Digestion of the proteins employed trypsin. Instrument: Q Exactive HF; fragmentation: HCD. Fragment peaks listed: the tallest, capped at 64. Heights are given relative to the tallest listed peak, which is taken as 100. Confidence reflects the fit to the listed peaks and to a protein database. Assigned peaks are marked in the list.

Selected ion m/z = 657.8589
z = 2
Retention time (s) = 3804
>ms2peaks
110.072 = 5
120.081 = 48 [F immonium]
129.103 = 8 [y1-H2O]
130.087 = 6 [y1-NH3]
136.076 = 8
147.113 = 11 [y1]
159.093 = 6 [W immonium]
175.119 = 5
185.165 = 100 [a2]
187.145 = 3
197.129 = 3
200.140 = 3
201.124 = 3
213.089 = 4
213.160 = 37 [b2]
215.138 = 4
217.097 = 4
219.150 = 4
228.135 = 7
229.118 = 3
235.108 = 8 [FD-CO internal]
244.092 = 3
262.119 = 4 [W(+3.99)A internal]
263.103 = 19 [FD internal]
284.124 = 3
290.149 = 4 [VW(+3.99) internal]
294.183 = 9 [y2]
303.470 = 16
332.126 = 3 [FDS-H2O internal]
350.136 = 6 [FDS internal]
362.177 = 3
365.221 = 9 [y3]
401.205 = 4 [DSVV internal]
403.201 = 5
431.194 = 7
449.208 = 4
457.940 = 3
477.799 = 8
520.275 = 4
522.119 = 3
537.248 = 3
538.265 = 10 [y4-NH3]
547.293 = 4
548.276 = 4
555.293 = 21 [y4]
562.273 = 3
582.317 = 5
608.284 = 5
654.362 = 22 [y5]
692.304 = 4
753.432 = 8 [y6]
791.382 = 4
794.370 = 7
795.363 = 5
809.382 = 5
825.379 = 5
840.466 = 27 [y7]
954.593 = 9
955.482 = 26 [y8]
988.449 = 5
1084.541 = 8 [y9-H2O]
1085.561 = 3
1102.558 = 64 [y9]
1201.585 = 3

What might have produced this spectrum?
LVFDSVVW(+3.99)AFK (probable)

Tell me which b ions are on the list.
b2.

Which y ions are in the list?
y1, y2, y3, y4, y5, y6, y7, y8 and y9.

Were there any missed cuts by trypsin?
No, none.